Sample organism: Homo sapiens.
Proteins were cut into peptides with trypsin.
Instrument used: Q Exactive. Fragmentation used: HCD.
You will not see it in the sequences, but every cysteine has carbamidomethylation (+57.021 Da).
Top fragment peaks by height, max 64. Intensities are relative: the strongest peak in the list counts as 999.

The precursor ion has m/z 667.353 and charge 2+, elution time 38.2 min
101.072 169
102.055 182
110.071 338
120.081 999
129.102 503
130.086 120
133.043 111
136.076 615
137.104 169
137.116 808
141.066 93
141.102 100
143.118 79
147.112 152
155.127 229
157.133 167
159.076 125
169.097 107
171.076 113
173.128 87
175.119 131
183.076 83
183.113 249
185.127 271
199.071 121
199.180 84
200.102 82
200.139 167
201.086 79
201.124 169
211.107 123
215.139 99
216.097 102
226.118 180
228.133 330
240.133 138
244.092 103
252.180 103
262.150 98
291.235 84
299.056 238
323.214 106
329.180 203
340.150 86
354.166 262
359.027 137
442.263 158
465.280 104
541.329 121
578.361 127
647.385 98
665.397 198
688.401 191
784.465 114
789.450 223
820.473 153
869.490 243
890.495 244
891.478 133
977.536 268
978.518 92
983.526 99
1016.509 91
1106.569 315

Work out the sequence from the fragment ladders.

Given a precursor m/z of 667.353 and a charge of 2+, the neutral mass equals 1332.691 Da.

In the y series, reading runs from the C-terminus and begins at water plus a proton (19.018):
y1 185.127: +166.109 = R(+10.01)
y3 329.180: +144.053 = a gap that fits G + S (order open)
y4 442.263: +113.083 = L/I
y5 541.329: +99.066 = V
y6 688.401: +147.072 = F
y7 789.450: +101.049 = T
y8 890.495: +101.045 = T
y9 977.536: +87.041 = S
y10 1106.569: +129.033 = E
From the last y ion to the intact peptide (MH+): 227.13 = a gap that fits A + R, or L/I + N, or Q + V (order open)

From these steps alone: (227.13 Da)ESTTFVL(144.053 Da)R[+10.0083]. Read L as L or I.

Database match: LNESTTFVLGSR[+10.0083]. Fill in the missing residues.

- LN: calculated 227.127, observed 227.13
- GS: calculated 144.053, observed 144.053
The peptide's calculated mass is 1332.691 Da.

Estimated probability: 0.99
Peak identities: y1 = 185.13, y3 = 329.18, y4 = 442.26, y5 = 541.33, y6 = 688.40, y7 = 789.45, y8 = 890.50, y9 = 977.54, y10 = 1106.57, b2 = 228.13, b2-17 = 211.11, b3-17 = 340.15, a2 = 200.14, imm E = 102.06, imm F = 120.08